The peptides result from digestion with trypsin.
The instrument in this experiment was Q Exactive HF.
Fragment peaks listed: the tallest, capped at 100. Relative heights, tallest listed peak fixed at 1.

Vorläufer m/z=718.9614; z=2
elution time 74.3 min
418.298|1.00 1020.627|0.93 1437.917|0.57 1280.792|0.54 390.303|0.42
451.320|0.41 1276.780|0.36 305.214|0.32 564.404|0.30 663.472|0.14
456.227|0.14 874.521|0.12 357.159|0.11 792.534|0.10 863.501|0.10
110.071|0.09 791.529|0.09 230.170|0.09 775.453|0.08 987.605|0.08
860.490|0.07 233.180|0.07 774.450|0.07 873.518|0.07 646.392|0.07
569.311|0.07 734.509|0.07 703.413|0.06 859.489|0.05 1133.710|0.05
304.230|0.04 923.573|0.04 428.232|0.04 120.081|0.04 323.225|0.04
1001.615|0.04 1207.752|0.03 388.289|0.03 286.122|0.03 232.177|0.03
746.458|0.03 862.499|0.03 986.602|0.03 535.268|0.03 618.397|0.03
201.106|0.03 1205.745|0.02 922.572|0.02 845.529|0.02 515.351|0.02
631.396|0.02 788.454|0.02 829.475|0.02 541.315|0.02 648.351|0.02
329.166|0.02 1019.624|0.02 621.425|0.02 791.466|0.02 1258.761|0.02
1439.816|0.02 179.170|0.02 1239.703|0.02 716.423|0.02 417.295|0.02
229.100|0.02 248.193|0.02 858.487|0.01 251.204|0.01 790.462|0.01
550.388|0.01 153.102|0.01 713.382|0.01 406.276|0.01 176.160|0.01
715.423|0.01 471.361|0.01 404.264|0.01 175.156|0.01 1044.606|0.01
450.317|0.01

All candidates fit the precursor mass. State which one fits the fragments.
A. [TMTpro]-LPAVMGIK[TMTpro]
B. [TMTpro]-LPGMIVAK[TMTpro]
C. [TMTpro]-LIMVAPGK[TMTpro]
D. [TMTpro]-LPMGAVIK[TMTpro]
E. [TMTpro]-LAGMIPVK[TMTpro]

[TMTpro]-LPMGAVIK[TMTpro], option D. Matched b and y ion counts: 9 for A, 9 for B, 4 for C, 14 for D and 5 for E.

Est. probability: 99%
Fragment assignments: int PMG = 286.122 | tag ion = 305.214 | int PMGA = 357.159 | a1 = 390.303 | b1 = 418.298 | y1 = 451.320 | int PMGAV = 456.227 | b2 = 515.351 | y2 = 564.404 | int PMGAVI = 569.311 | a3 = 618.397 | b3 = 646.392 | y3 = 663.472 | b4 = 703.413 | y4 = 734.509 | a5 = 746.458 | b5 = 774.450 | y5 = 791.529 | a6 = 845.529 | b6 = 873.518 | y6 = 922.572 | b7 = 986.602 | y7 = 1019.624